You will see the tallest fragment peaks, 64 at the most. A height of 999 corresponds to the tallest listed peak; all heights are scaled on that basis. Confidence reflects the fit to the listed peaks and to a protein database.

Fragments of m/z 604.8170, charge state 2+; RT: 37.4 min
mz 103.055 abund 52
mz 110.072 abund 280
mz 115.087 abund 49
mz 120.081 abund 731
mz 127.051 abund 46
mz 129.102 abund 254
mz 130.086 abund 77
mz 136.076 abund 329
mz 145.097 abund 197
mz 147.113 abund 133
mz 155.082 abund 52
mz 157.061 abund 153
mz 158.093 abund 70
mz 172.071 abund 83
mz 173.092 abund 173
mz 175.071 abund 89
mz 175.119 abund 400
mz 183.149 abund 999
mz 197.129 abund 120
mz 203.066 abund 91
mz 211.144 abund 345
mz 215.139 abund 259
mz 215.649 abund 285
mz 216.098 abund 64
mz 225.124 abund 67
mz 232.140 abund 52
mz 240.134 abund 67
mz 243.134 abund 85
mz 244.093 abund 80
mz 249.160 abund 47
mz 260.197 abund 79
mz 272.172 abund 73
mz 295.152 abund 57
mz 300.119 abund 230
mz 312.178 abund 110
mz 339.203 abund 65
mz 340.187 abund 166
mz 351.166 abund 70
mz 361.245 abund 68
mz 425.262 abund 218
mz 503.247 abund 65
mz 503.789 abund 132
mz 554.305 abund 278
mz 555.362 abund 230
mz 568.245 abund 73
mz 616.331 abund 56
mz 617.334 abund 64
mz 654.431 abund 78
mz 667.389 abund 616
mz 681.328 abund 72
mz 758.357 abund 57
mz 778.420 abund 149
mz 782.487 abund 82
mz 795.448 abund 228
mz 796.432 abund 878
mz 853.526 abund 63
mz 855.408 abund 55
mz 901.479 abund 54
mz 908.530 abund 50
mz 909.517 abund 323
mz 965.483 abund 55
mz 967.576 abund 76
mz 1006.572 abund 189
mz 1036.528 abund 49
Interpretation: SDPIQ[Deamidated]LEIHR
Estimated confidence: strong
Mods: deamidation on Q5 | Monoisotopic mass: 1207.6197 Da | Precursor mass error: -0.2 ppm | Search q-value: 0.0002 | Measured neutral mass: 1207.619 Da
Fragment annotation:
y1: 175.119
y2: 312.178
y3: 425.262
y4: 554.305
y5: 667.389
y6: 796.432
y7: 909.517
y8: 1006.572
y8^2: 503.789
b2: 203.066
b3: 300.119
y1-NH3: 158.093
y2-NH3: 295.152
y6-H2O: 778.420
a2: 175.071
internal PIQ[Deamidated]: 340.187
immonium H: 110.072

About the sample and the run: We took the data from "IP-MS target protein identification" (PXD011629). Enzyme: trypsin. MS2 fragmentation method: HCD.